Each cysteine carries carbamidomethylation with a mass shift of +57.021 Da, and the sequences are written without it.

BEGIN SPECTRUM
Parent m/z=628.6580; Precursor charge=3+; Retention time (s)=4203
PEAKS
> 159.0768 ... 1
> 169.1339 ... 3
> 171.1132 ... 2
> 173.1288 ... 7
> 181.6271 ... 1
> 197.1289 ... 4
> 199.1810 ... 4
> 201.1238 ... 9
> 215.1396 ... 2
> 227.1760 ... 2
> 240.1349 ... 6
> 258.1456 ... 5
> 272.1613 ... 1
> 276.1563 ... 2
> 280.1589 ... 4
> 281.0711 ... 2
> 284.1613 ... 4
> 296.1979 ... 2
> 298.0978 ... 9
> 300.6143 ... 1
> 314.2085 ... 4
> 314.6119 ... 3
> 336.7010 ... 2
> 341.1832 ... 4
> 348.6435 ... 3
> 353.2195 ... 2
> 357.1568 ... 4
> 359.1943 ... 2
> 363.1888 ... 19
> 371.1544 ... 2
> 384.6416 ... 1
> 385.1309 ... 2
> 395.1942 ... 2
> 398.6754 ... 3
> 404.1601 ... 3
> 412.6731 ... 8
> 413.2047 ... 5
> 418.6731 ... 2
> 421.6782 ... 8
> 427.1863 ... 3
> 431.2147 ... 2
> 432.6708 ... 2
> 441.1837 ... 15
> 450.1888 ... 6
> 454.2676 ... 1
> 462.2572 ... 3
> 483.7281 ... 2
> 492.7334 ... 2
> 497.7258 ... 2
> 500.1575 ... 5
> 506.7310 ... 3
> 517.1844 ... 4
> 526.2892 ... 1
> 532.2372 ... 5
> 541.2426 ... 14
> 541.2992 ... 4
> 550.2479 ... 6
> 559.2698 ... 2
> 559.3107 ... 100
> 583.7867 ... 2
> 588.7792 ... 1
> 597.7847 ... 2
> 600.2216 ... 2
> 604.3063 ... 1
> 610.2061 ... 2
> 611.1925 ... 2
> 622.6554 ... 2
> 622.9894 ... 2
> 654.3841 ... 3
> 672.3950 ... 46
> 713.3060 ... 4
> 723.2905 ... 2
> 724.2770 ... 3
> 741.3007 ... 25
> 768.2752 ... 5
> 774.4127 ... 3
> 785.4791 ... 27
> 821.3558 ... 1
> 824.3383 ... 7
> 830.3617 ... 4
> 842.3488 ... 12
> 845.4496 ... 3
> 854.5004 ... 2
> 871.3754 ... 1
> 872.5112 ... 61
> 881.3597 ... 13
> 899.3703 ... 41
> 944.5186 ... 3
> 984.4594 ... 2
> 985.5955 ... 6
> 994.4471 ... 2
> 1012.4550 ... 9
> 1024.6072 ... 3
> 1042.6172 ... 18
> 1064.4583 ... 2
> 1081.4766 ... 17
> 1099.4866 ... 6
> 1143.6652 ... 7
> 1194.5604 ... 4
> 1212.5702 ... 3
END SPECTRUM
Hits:
* CHSDQLTGLSLLPVSEK, 99%
Formula: C80H134N22O28S; Calculated mass: 1882.9459 Da; Error: +3.3 ppm; Share of listed intensity explained: 87%; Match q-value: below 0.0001; Residues whose order the peaks leave open: C1-H2, E16-K17
Explained peaks:
276.1563,y2+
363.1888,y3+
462.2572,y4+
559.3107,y5+
280.1589,y5++
672.3950,y6+
336.7010,y6++
785.4791,y7+
872.5112,y8+
985.5955,y9+
1042.6172,y10+
1143.6652,y11+
298.0978,b2+
385.1309,b3+
500.1575,b4+
314.6119,b5++
741.3007,b6+
371.1544,b6++
842.3488,b7+
421.6782,b7++
899.3703,b8+
450.1888,b8++
1012.4550,b9+
506.7310,b9++
1099.4866,b10+
550.2479,b10++
1212.5702,b11+
258.1456,y2-H2O+
541.2992,y5-H2O+
654.3841,y6-H2O+
854.5004,y8-H2O+
1024.6072,y10-H2O+
610.2061,b5-H2O+
611.1925,b5-NH3+
723.2905,b6-H2O+
724.2770,b6-NH3+
824.3383,b7-H2O+
412.6731,b7-H2O++
881.3597,b8-H2O+
441.1837,b8-H2O++
994.4471,b9-H2O+
497.7258,b9-H2O++
1081.4766,b10-H2O+
541.2426,b10-H2O++
1194.5604,b11-H2O+
597.7847,b11-H2O++
713.3060,a6+
871.3754,a8+
984.4594,a9+
622.6554,precursor-H2O+++
159.0768,internal TG
169.1339,internal PV-CO
171.1132,internal GL
173.1288,internal LS-CO
197.1289,internal PV
199.1810,internal LL-CO
201.1238,internal LS
215.1396,internal LT
227.1760,internal LL
272.1613,internal LTG
284.1613,internal PVS
296.1979,internal LSL-H2O
314.2085,internal LSL
359.1943,internal TGLS
413.2047,internal PVSE
622.9894,precursor-H2O+++ 13C

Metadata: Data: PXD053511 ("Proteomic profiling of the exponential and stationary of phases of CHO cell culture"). Species sampled: Cricetulus griseus. Sample conditions: strain: CHO-K1GS (non-antibody producing); material: cell pellet; medium: CD FortiCHO with 4 mM L-glutamine; treatment: cycloheximide before harvest; dose: 100 µg/ml for 5 min; time: 96 h (exponential phase). The protease here was trypsin. Which instrument and fragmentation? Orbitrap Eclipse and HCD.